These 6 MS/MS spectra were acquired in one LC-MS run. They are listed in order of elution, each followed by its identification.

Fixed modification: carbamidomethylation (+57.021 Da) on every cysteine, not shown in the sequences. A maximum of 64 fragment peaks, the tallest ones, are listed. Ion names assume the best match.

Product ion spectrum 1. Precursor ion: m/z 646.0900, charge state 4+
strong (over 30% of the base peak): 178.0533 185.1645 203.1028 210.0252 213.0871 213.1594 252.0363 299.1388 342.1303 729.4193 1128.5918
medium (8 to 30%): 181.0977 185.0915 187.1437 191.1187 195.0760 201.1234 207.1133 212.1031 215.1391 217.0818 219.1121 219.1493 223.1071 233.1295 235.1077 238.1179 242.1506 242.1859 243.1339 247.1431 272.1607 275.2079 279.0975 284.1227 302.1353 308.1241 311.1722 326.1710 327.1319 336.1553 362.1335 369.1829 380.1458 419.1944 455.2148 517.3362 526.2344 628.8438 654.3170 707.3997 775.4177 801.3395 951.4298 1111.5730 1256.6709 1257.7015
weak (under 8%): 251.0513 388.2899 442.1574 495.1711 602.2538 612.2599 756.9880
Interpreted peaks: {"275.2079": "y2 +KK", "388.2899": "y3 +L", "517.3362": "y4 +E", "729.4193": "y6 +PD", "1128.5918": "y10", "1256.6709": "y11 +K", "628.8438": "y11^2", "213.1594": "b2 +VL", "1111.5730": "y10-NH3", "185.1645": "a2", "272.1607": "internal TLG", "284.1227": "internal ETA-H2O", "302.1353": "internal ETA", "336.1553": "internal TAY", "342.1303": "internal PDE", "362.1335": "internal YDT-H2O", "380.1458": "internal YDT", "442.1574": "internal YYD", "455.2148": "internal PDEL", "612.2599": "internal PNSTPD"}
Proposed peptides:
1) VLETAYYDTLGVKPNSTPDELKK 90%
Error: -0.5 ppm

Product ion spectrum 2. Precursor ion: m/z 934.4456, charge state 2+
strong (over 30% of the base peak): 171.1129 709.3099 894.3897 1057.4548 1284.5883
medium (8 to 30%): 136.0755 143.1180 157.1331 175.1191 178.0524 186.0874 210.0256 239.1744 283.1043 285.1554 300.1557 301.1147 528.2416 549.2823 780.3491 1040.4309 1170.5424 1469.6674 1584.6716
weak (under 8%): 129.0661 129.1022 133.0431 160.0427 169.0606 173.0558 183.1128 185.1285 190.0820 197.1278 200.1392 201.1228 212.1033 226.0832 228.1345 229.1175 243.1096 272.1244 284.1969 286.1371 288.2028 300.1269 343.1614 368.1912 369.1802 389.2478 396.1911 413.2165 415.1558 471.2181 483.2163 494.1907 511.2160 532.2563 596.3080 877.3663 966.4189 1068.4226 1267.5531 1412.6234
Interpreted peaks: {"175.1191": "y1 +R", "288.2028": "y2 +L", "389.2478": "y3 +T", "549.2823": "y4 +C", "709.3099": "y5 +C", "780.3491": "y6 +A", "894.3897": "y7 +N", "1057.4548": "y8 +Y", "1170.5424": "y9 +I", "1284.5883": "y10 +N", "1412.6234": "y11 +Q", "1469.6674": "y12 +G", "1584.6716": "y13 +D", "171.1129": "b2 +VA", "284.1969": "b3 +L", "532.2563": "y4-NH3", "877.3663": "y7-NH3", "1040.4309": "y8-NH3", "1267.5531": "y10-NH3", "143.1180": "a2", "157.1331": "internal AL-CO", "173.0558": "internal DG", "185.1285": "internal AL", "186.0874": "internal GQ", "200.1392": "internal NI-CO", "201.1228": "internal LD-CO", "228.1345": "internal NI", "229.1175": "internal LD", "243.1096": "internal QN", "286.1371": "internal LDG", "300.1557": "internal ALD", "301.1147": "internal DGQ", "413.2165": "internal GQNI", "415.1558": "internal DGQN", "133.0431": "immonium C(cam)", "136.0755": "immonium Y"}
Proposed peptides:
1) VALDGQNIYNACCTLR 99%
Error: +2.7 ppm

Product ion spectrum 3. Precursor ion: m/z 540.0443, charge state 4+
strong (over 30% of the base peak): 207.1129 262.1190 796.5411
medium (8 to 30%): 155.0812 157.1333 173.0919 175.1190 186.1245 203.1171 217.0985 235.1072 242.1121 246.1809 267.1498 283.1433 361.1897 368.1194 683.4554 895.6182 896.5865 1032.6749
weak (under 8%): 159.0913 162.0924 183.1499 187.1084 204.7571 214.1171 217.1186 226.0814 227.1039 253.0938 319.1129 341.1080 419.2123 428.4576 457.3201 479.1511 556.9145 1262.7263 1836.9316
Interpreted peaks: {"246.1809": "y2 +VK", "683.4554": "y6", "796.5411": "y7 +I", "895.6182": "y8 +V", "1032.6749": "y9 +H", "1262.7263": "y11 +DD", "173.0919": "b2 +AT", "155.0812": "b2-H2O", "242.1121": "b3-H2O", "361.1897": "internal FNV", "368.1194": "internal DDH"}
Proposed peptides:
1) ATSFFNVQDDHVIARPLVK 90%
Error: +4.7 ppm

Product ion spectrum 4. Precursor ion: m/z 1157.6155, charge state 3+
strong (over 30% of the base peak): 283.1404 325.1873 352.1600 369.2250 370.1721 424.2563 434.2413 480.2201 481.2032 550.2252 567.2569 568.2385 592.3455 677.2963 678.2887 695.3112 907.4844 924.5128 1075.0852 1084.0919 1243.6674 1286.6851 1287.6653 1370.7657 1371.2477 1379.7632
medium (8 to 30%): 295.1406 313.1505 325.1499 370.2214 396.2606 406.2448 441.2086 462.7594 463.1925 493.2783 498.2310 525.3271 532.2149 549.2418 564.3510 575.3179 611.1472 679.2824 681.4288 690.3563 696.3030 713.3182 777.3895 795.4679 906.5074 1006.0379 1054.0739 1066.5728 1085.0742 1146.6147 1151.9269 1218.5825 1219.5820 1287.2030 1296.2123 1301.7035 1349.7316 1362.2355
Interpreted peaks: {"369.2250": "y3 +PPR", "525.3271": "y4 +R", "681.4288": "y5 +R", "795.4679": "y6 +N", "924.5128": "y7 +E", "462.7594": "y7^2", "1084.0919": "y20^2", "1379.7632": "y26^2", "370.1721": "b4", "498.2310": "b5 +Q", "713.3182": "b7 +SQ", "906.5074": "y7-H2O", "907.4844": "y7-NH3", "1075.0852": "y20-H2O^2", "1287.2030": "y24-NH3^2", "1370.7657": "y26-H2O^2", "1371.2477": "y26-NH3^2", "352.1600": "b4-H2O", "480.2201": "b5-H2O", "481.2032": "b5-NH3", "567.2569": "b6-H2O", "568.2385": "b6-NH3", "695.3112": "b7-H2O", "283.1404": "internal GPQ", "295.1406": "internal PQS-H2O", "313.1505": "internal PQS", "325.1873": "internal PLN", "424.2563": "internal PLNV", "434.2413": "internal PPPAA", "441.2086": "internal PQSQ", "493.2783": "internal PAPLN", "592.3455": "internal PAPLNV"}
Proposed peptides:
1) QSGPQSQPAPLNVPPPAAPVLGTINDENRRPPR 90%
Error: +2.0 ppm

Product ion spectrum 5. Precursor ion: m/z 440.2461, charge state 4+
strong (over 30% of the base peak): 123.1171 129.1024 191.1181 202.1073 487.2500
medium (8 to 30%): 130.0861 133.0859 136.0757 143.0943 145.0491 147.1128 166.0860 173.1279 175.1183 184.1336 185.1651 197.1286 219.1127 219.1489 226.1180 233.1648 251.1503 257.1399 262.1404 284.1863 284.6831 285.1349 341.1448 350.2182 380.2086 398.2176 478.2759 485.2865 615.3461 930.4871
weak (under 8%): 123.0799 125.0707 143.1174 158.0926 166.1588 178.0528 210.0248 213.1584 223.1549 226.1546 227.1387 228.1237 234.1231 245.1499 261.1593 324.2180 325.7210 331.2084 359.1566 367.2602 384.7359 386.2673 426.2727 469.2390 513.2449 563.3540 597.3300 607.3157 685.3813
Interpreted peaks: {"147.1128": "y1 +K", "262.1404": "y2 +D", "487.2500": "y4 +PQ", "615.3461": "y5 +K", "930.4871": "y8 +DSL", "219.1127": "b2 +AF", "129.1024": "y1-H2O", "130.0861": "y1-NH3", "469.2390": "y4-H2O", "597.3300": "y5-H2O", "191.1181": "a2", "341.1448": "internal PQD", "350.2182": "internal VLH", "398.2176": "internal LHF", "426.2727": "internal SLKP", "513.2449": "internal HFID"}
Proposed peptides:
1) AFVLHFIDSLKPQDK 90%
Error: +2.3 ppm

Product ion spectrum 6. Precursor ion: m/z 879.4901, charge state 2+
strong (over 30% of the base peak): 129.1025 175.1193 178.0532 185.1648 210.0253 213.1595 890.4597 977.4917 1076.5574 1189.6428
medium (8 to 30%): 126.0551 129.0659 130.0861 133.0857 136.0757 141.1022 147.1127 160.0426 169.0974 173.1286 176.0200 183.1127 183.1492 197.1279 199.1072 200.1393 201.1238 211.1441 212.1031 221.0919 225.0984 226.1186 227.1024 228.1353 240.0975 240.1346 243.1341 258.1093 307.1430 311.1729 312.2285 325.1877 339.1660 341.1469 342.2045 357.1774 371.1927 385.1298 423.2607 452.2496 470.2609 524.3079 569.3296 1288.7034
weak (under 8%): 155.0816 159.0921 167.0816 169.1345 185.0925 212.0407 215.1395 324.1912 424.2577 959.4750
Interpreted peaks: {"175.1193": "y1 +R", "890.4597": "y8", "977.4917": "y9 +S", "1076.5574": "y10 +V", "1189.6428": "y11 +L", "1288.7034": "y12 +V", "213.1595": "b2 +VL", "342.2045": "b3 +E", "470.2609": "b4 +Q", "569.3296": "b5 +V", "959.4750": "y9-H2O", "324.1912": "b3-H2O", "452.2496": "b4-H2O", "185.1648": "a2", "312.2285": "internal VLV", "339.1660": "internal EQV-H2O", "357.1774": "internal EQV", "371.1927": "internal LEQ"}
Proposed peptides:
1) VLEQVLVSPLTSTTDR 99%
Error: +4.9 ppm

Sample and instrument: Sample from Xenopus laevis. Sample conditions: material: oocyte lysate, cross-linked, size-exclusion void-volume fractions; time: stage II oocyte. The protease here was trypsin. Mass spectrometer: Q Exactive.